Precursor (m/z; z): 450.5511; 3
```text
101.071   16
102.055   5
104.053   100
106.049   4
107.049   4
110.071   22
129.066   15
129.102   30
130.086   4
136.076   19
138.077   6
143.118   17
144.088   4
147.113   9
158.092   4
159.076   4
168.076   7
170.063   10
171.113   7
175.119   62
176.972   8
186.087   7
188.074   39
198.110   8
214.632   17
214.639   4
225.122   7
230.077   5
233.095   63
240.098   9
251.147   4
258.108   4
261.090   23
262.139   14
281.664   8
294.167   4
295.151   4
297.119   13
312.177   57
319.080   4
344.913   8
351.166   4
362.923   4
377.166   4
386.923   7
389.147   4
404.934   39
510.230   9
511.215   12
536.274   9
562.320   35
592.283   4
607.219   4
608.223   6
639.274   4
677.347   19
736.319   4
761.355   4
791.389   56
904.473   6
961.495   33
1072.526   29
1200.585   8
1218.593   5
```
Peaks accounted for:
mz,ion
175.12,y1 +R
312.18,y2 +H
225.12,y3 2+ +H
562.32,y4 +L
281.66,y4 2+
677.35,y5 +D
791.39,y6 +N
904.47,y7 +L
961.50,y8 +G
1218.59,y10 +EQ
261.09,b2 +ME
389.15,b3 +Q
158.09,y1-NH3
294.17,y2-H2O
295.15,y2-NH3
1072.53,y9-NH3
536.27,y9-H2O 2+
1200.59,y10-H2O
233.10,a2
143.12,int GL-CO
171.11,int GL
186.09,int QG
230.08,int ND
240.10,int EQ-H2O
251.15,int LH
258.11,int EQ
101.07,immonium Q
102.06,immonium E
104.05,immonium M
110.07,immonium H
Best candidate: MEQGLNDLHHR
Posterior probability: 0.99
Modified residues: none | Bond coverage: 10 of 10 | From protein: Slr1102 protein (slr1102, P72746) | Residues: 297-307 | Order not shown by the fragments: none

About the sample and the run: Sample organism: Synechocystis sp. PCC 6803. Conditions of this sample: strain: PCC 6803 wild type; material: cells; genotype: wild type carrying rhamnose-inducible FLAG-tagged protein plasmid; medium: CD medium, high-density cultivation; time: 24 h after rhamnose induction; extract: anti-FLAG co-immunoprecipitation eluate. Digestion: trypsin. Mass spectrometer: Q Exactive HF. Fragments with a clear isotope pattern were recalculated as singly charged ions.